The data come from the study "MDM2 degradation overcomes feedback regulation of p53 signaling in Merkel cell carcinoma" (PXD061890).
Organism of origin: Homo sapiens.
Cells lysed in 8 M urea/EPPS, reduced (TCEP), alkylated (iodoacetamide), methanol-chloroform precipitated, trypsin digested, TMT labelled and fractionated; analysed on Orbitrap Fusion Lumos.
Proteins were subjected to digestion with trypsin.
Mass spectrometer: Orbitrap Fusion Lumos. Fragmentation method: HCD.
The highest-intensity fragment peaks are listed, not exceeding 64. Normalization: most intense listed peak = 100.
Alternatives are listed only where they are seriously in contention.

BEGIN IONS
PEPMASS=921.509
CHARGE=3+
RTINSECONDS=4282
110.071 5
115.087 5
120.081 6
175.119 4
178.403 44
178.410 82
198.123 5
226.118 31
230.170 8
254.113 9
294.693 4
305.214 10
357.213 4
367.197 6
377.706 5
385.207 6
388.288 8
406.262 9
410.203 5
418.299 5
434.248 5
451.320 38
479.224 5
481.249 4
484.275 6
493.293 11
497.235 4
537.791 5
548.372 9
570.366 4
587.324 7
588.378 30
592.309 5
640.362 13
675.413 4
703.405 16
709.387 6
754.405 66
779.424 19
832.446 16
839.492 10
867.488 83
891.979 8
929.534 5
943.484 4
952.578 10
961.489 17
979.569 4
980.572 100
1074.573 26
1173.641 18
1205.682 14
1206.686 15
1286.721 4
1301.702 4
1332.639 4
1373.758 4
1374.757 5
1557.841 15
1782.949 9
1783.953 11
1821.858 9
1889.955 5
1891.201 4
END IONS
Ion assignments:
451.320	y1
588.378	y2
294.693	y2^2+
703.405	y3
832.446	y4
961.489	y5
481.249	y5^2+
1074.573	y6
537.791	y6^2+
1173.641	y7
587.324	y7^2+
1286.721	y8
1373.758	y9
1557.841	y11
779.424	y11^2+
1782.949	y13
891.979	y13^2+
406.262	b1
493.293	b2
640.362	b3
754.405	b4
867.488	b5
980.572	b6
1205.682	b8
570.366	y2-H2O
943.484	y5-H2O
839.492	a5
952.578	a6
198.123	PQ-CO internal
226.118	PQ internal
385.207	PSSI internal
410.203	PQPS internal
484.275	PSSIV internal
497.235	PQPSS internal
110.071	immonium H
120.081	immonium F
305.214	cleaved tag
1206.686	b8 M+1
1374.757	y9 M+1
1783.953	y13 M+1
Match: (+304.21)-TSFNLLPQPSSIVLEEDHK(+304.21), 0.99
Chemical formula: C112[13C]14H202N26[15N]4O38; Protein: Zinc finger CCHC domain-containing protein 8 (ZCCHC8, Q6NZY4); Residues: 134-152